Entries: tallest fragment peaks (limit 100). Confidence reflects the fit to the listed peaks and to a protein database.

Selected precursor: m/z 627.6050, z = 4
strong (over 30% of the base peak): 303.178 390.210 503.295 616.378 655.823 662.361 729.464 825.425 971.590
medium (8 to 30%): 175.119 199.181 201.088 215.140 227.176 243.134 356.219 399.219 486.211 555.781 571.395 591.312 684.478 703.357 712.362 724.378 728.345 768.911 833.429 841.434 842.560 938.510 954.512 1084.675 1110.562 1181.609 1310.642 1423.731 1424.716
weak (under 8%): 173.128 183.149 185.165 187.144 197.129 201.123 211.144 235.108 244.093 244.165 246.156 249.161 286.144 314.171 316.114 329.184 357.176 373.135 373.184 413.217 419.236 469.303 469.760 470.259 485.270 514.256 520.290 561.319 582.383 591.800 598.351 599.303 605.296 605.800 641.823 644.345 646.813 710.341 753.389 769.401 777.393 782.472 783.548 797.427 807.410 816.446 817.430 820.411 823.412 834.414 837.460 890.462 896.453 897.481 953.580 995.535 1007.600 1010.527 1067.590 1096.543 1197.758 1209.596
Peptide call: TPLHAAAYLGDAEIIELLILSGAR
P(correct): 0.99
Modified residues: none
Bond coverage: 18 of 23
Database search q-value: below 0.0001
Protein: Serine/threonine-protein phosphatase 6 regulatory ankyrin repeat subunit A (ANKRD28, O15084)
Residues: 43-66
Protein's organism: Homo sapiens
Ions assigned: y1 175.12; y2 246.16; y3 303.18; y4 390.21; y5 503.30; y6 616.38; y7 729.46; y9 971.59; y10 1084.68; y11 1197.76; b5 520.29; b7 662.36; b8 825.43; b8²⁺ 413.22; b9 938.51; b9²⁺ 469.76; b10 995.54; b11 1110.56; b11²⁺ 555.78; b12 1181.61; b13 1310.64; b13²⁺ 655.82; b14 1423.73; b14²⁺ 712.36; b15²⁺ 768.91; b16²⁺ 833.43; y4-NH3 373.18; y9-H2O 953.58; b7-H2O 644.35; b8-H2O 807.41; b13-H2O²⁺ 646.81; b14-H2O²⁺ 703.36; a8 797.43; internal LS-CO 173.13; internal PL-CO 183.15; internal II-CO 199.18; internal AE 201.09; internal LS 201.12; internal PL 211.14; internal EI-CO 215.14; internal II 227.18; internal AY 235.11; internal EI 243.13; internal GDA 244.09; internal AEI 314.17; internal DAE 316.11; internal LSGA 329.18; internal EII 356.22; internal LGDA 357.18; internal GDAE 373.14; internal IIEL 469.30; internal PLHAAA 561.32

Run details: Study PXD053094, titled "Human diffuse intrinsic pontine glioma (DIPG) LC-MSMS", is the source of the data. The sample was prepared from Homo sapiens. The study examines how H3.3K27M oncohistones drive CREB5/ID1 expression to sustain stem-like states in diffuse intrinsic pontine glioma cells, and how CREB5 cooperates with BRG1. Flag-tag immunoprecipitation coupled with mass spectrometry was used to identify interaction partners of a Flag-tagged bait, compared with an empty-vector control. Experimental condition: material: anti-Flag immunoprecipitate from whole-cell lysate; extract: Flag affinity pull-down, SDS-PAGE gel bands. Enzyme: trypsin. The measurements used Q Exactive HF as the mass spectrometer and HCD for fragmentation.